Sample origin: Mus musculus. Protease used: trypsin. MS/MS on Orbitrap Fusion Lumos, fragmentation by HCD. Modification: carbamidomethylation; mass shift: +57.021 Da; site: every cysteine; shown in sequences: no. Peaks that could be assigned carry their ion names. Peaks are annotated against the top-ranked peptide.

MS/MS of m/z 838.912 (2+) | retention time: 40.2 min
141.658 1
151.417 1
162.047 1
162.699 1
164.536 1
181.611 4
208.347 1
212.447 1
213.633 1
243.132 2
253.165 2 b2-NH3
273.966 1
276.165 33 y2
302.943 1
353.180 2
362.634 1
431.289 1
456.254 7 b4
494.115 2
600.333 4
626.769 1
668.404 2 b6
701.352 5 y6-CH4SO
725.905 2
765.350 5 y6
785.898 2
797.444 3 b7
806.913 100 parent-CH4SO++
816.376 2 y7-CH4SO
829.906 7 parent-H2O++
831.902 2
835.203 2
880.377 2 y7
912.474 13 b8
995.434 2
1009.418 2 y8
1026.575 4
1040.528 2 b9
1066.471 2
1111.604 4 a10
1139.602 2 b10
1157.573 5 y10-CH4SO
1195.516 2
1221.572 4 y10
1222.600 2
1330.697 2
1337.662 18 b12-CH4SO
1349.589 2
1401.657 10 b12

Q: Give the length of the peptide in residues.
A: Residue count: 14.

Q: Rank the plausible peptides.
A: IRADIVEN[Deamidated]QVM[Oxidation]DTR - 99%